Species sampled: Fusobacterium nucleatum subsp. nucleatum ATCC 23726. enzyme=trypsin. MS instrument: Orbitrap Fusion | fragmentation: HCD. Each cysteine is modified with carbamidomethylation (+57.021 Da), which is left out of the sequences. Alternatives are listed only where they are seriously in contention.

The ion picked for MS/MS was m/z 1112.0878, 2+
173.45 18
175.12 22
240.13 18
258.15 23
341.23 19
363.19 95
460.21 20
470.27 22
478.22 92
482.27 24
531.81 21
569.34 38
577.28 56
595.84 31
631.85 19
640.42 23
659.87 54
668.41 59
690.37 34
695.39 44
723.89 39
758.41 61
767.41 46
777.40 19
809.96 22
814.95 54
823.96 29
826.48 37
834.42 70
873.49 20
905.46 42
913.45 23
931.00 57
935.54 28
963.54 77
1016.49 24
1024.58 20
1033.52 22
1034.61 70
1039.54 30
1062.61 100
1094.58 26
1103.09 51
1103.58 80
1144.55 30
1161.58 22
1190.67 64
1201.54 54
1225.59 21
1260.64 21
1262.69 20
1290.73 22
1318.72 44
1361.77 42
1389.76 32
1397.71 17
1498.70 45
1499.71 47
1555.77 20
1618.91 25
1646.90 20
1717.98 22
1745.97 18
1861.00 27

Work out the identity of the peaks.
363.19 y(3), 478.22 y(4), 577.28 y(5), 690.37 y(6), 777.40 y(7), 834.42 y(8), 905.46 y(9), 1033.52 y(10), 1161.58 y(11), 1260.64 y(12), 1397.71 y(13), 1555.77 y(15), 341.23 b(3), 470.27 b(4), 569.34 b(5), 668.41 b(6), 826.48 b(8), 963.54 b(9), 1062.61 b(10), 531.81 b(10)++, 1190.67 b(11), 595.84 b(11)++, 1318.72 b(12), 659.87 b(12)++, 1389.76 b(13), 695.39 b(13)++, 723.89 b(14)++, 767.41 b(15)++, 1646.90 b(16), 823.96 b(16)++, 1745.97 b(17), 873.49 b(17)++, 1861.00 b(18), 931.00 b(18)++, 258.15 y(2)-H2O, 460.21 y(4)-H2O, 1016.49 y(10)-NH3, 1144.55 y(11)-NH3, 758.41 b(15)-H2O++, 814.95 b(16)-H2O++, 640.42 a(6), 935.54 a(9), 1034.61 a(10), 1290.73 a(12), 1361.77 a(13), 1618.91 a(16), 1717.98 a(17), 1103.09 precursor-H2O++, 1103.58 precursor-NH3++

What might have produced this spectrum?
ALREVVGTHVQQAGSLVDSEK, probability 99%

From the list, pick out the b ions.
b3, b4, b5, b6, b8, b9, b10, b11, b12, b13, b14, b15, b16, b17 and b18.

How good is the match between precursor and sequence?
That is an error of -2.0 ppm, since the calculated m/z is 1112.0900.